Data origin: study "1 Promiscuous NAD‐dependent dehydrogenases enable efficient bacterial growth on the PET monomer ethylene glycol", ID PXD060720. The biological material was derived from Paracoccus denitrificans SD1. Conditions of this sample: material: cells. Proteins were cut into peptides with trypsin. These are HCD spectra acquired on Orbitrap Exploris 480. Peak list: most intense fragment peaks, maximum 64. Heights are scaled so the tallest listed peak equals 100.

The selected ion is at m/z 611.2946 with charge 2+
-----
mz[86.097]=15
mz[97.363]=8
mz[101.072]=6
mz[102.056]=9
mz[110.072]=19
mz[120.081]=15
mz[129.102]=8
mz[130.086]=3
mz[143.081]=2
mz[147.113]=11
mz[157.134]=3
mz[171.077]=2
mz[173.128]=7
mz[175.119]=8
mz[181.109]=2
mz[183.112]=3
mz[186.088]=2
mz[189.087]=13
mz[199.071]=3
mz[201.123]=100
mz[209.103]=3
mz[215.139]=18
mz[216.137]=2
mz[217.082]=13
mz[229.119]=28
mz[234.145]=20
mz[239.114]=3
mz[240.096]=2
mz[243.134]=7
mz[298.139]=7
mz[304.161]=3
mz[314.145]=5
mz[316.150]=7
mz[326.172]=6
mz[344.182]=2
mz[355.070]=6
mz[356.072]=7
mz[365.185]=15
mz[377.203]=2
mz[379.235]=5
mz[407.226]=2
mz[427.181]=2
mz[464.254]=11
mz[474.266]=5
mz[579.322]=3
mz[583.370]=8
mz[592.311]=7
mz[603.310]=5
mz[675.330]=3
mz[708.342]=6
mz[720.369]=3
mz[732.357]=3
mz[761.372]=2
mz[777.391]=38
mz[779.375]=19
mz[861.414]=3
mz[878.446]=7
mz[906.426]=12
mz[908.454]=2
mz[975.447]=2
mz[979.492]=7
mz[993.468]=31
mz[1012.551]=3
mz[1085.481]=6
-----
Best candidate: DLSEGQQVMSK
Estimated probability: 99%
Mods: none
Cleavages seen: 9 of 10
From protein: Two component, sigma54 specific, transcriptional regulator, Fis family (Pden_2964, A1B6A4)
Position in protein: 135-145
Organism: Paracoccus denitrificans
Residues whose order the peaks leave open: D1-L2
Labelled peaks: 147.113 y1, 234.145 y2, 365.185 y3, 464.254 y4, 592.311 y5, 720.369 y6, 777.391 y7, 906.426 y8, 993.468 y9, 229.119 b2, 316.150 b3, 129.102 y1-H2O, 130.086 y1-NH3, 216.137 y2-H2O, 975.447 y9-H2O, 298.139 b3-H2O, 427.181 b4-H2O, 201.123 a2, 186.088 int. GQ, 189.087 int. SE-CO, 199.071 int. SE-H2O, 217.082 int. SE, 314.145 int. GQQ, 86.097 imm. L/I, 101.072 imm. Q, 102.056 imm. E
Probably mixed in: ELTVATTETEK/2 at m/z 611.31, with 243.134 b2, 344.182 b3, 377.203 y3, 708.342 y6, 779.375 y7, 878.446 y8, 979.492 y9